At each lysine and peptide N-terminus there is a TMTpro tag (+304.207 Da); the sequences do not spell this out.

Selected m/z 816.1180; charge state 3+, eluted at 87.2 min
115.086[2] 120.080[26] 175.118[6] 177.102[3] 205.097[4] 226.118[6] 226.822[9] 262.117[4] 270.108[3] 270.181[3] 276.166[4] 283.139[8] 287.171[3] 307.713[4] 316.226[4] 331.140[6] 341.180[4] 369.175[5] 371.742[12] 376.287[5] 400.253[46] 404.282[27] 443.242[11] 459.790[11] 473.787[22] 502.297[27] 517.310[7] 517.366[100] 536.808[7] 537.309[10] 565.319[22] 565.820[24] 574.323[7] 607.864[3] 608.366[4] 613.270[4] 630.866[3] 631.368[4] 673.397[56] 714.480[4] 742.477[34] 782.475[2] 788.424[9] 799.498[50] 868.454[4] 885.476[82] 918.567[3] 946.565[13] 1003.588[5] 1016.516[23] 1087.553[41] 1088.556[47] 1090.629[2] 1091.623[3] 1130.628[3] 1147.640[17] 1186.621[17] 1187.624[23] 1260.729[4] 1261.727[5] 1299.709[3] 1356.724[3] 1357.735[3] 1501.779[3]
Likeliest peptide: VLPQGFGSGLVAMPDGVLQTR, probability 99%
Chemical formula: C103[13C]7H181N27[15N]2O31S
Precursor error: -2.2 ppm
Explained intensity: 73%
Order taken from the database: P3-Q4, G16-V17, L18-Q19
Fragment assignments: {"y1": 175.118, "y2": 276.166, "y4": 517.310, "y6": 673.397, "y7": 788.424, "y8": 885.476, "y8++": 443.242, "y9": 1016.516, "y10": 1087.553, "y11": 1186.621, "y12": 1299.709, "y13": 1356.724, "b1": 404.282, "b2": 517.366, "b4": 742.477, "b5": 799.498, "b6": 946.565, "b7": 1003.588, "b8": 1090.629, "b9": 1147.640, "b10": 1260.729, "y8-NH3": 868.454, "b5-NH3": 782.475, "a1": 376.287, "a4": 714.480, "a6": 918.567, "internal-GF-CO": 177.102, "internal-GF": 205.097, "internal-PQ": 226.118, "internal-GFG": 262.117, "internal-PDG": 270.108, "internal-GLV": 270.181, "internal-PQG": 283.139, "internal-PDGV": 369.175, "imm F": 120.080, "y10 isotope": 1088.556, "b8 isotope": 1091.623, "y11 isotope": 1187.624, "b10 isotope": 1261.727, "y13 isotope": 1357.735}

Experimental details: Protein digestion was performed with trypsin. Acquired on Orbitrap Fusion Lumos.